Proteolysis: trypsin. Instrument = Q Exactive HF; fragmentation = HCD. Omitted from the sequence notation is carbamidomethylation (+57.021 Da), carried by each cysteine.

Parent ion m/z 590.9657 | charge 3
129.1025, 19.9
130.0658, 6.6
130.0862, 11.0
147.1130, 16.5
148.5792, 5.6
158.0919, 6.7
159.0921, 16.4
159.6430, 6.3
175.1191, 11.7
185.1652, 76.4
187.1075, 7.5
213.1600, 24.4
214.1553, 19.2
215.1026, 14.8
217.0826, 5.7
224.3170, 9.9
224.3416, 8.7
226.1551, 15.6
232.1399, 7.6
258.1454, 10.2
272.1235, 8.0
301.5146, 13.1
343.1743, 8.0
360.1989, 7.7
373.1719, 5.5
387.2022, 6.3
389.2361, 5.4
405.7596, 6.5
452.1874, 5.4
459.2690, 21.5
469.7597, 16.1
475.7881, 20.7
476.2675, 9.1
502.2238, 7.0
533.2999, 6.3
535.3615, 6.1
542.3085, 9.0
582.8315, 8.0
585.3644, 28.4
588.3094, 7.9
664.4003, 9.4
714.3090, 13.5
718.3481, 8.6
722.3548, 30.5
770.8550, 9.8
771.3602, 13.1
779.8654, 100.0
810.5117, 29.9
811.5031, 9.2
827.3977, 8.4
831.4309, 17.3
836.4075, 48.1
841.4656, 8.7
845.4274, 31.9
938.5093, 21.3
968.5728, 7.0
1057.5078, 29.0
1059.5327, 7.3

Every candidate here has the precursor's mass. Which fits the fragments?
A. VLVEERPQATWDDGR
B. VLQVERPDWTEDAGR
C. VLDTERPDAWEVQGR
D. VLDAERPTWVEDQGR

Candidate C: VLDTERPDAWEVQGR.

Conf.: 99%
Peak identities: 175.1191 is y1 +R | 232.1399 is y2 +G | 360.1989 is y3 +Q | 459.2690 is y4 +V | 588.3094 is y5 +E | 845.4274 is y7 +AW | 1057.5078 is y9 +PD | 722.3548 is y12^2+ +TER | 779.8654 is y13^2+ +D | 836.4075 is y14^2+ +L | 213.1600 is b2 +VL | 158.0919 is y1-NH3 | 343.1743 is y3-NH3 | 770.8550 is y13-H2O^2+ | 771.3602 is y13-NH3^2+ | 827.3977 is y14-H2O^2+ | 185.1652 is a2 | 217.0826 is internal DT | 387.2022 is internal TER | 502.2238 is internal DTER | 159.0921 is immonium W